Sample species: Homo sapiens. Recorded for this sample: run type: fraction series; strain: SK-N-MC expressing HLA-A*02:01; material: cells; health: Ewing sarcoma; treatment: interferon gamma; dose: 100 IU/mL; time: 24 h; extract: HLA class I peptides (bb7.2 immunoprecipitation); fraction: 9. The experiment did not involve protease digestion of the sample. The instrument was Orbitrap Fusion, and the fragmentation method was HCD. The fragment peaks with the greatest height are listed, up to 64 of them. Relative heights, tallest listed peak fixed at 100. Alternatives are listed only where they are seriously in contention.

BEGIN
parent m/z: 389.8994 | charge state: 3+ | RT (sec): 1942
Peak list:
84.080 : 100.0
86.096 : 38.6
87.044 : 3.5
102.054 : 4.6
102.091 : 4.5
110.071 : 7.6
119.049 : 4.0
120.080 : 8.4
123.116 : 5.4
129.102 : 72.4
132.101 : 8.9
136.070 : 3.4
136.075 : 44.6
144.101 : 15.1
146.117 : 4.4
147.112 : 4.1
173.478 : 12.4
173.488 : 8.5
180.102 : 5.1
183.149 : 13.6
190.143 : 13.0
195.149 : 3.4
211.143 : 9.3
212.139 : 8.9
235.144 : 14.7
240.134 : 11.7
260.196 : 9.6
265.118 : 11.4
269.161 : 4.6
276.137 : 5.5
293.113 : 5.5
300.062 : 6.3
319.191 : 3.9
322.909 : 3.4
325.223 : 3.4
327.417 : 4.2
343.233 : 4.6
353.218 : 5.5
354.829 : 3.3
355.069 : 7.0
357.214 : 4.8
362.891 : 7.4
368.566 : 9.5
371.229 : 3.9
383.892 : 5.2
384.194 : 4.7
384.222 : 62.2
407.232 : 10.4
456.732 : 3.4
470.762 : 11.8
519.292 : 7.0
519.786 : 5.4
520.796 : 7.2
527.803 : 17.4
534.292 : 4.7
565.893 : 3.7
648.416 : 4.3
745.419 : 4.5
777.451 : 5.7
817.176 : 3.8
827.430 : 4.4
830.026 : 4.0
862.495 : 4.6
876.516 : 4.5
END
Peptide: KVYEKLM(+15.99)KI (almost certain, 99%)
Mods: oxidation on M7 | Elemental formula: C54H94N12O14S | Bonds covered: 6 of 8 | Protein: Serine/threonine-protein kinase TBK1 (TBK1, Q9UHD2) | Organism: Homo sapiens | Measured neutral mass: 1166.676 Da | Order not fixed by the main ion series: K1-V2, K5-L6
Interpreted peaks:
132.101 y1
260.196 y2
407.232 y3
648.416 y5
777.451 y6
470.762 y7^2+
343.233 y3-64
876.516 y7-64
211.143 b2-17
368.566 precursor-64^3+
383.892 precursor-18^3+
384.222 precursor-17^3+
353.218 internal-EKL-18
371.229 internal-EKL
534.292 internal-YEKL
84.080 imm K-17
86.096 imm L/I
102.054 imm E
136.075 imm Y